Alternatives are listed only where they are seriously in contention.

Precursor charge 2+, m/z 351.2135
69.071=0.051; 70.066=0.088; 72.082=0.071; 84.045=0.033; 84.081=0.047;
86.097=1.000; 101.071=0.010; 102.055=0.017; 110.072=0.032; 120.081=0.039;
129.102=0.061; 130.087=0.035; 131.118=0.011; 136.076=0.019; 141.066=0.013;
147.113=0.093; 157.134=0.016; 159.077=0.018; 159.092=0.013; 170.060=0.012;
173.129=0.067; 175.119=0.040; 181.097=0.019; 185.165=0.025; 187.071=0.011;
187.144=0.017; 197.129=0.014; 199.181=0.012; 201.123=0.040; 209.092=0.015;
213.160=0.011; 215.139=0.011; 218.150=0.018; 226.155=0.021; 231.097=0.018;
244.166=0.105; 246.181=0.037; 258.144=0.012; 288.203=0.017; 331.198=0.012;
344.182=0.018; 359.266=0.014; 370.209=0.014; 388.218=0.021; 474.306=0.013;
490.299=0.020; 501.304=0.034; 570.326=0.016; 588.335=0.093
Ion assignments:
ion	m/z
y1	147.113
y2	244.166
y3	331.198
y4	388.218
y5	501.304
y6	588.335
b2	201.123
y1-H2O	129.102
y1-NH3	130.087
y2-H2O	226.155
y4-H2O	370.209
y6-H2O	570.326
a2	173.129
int SLG	258.144
P immonium	70.066
K-NH3 immonium	84.081
L/I immonium	86.097
Best candidate: ISLGSPK, probability 0.80; LSLGSPK, probability 0.20
Leucine and isoleucine cannot be told apart here.

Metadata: Protease for the digest: trypsin. Frag. method: HCD.